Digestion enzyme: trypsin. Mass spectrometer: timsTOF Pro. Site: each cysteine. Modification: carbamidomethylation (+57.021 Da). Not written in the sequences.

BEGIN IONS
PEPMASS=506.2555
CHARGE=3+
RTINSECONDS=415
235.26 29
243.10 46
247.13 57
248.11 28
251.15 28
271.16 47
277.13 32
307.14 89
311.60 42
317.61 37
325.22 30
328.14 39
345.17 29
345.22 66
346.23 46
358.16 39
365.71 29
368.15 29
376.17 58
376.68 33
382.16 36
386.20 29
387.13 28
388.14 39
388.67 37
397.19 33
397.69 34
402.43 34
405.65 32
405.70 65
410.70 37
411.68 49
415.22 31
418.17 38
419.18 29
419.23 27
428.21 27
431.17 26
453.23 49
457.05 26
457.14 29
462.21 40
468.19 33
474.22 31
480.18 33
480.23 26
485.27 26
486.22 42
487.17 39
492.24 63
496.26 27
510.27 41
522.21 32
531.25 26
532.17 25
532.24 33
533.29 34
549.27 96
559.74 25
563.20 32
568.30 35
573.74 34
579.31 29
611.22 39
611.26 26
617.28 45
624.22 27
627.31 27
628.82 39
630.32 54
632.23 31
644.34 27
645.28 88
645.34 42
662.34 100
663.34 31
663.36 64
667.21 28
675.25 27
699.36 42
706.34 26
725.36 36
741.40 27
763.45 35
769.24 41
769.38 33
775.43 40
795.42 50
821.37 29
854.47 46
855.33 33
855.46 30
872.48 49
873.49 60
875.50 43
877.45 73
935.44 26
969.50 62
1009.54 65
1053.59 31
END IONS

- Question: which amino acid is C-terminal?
  K, lysine.

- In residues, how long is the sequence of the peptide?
  12 residues in total.

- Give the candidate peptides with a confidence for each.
  NQQHHPLLLECK [99%]

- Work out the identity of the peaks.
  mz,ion
243.10,b2
307.14,y2
418.17,y3-H2O
428.21,b7++
531.25,y4-H2O
532.24,y4-NH3
549.27,y4
617.28,a5
628.82,y10-H2O++
644.34,y5-H2O
645.28,b5
645.34,y5-NH3
662.34,y5
775.43,y6
854.47,y7-H2O
855.46,y7-NH3
872.48,y7
1009.54,y8

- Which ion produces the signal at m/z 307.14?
  The annotation at m/z 307.14 is y2, which stands for the last 2 residues (CK), charge 1+.

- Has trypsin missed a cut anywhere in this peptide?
  There are none.